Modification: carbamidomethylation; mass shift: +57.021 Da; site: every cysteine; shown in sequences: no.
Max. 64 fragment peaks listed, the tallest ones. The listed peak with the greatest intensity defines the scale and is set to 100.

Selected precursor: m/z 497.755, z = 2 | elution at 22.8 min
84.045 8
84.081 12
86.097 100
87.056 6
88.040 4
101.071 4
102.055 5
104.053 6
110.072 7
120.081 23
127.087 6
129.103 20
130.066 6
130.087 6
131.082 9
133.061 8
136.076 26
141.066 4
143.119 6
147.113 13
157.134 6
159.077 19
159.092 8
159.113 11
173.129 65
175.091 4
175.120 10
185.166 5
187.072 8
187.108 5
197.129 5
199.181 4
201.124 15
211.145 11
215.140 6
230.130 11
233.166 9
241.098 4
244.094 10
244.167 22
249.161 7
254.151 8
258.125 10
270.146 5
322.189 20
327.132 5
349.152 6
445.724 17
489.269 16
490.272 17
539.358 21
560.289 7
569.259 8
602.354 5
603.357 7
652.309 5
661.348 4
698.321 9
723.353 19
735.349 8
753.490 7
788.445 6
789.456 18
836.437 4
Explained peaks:
84.081 K-NH3 immonium
86.097 L/I immonium
87.056 N immonium
104.053 M immonium
129.103 y1-H2O
130.087 y1-NH3
131.082 a2
136.076 Y immonium
141.066 b2-H2O
147.113 y1
159.077 b2
244.167 y2
254.151 b3-H2O
349.152 int YNA
560.289 y5
723.353 y6
836.437 y7
Ranked matches:
1. ASIYNAMPK | 0.75
2. ASLYNAMPK | 0.20
The I/L forms fit the peaks equally well.

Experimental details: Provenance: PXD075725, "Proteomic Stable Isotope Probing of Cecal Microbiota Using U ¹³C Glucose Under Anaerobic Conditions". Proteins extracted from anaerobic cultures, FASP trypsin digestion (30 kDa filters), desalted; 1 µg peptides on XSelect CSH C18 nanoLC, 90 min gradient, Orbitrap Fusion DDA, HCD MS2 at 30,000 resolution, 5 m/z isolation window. Proteolysis was carried out with trypsin. Fragmentation: HCD; instrument: Orbitrap Fusion Lumos.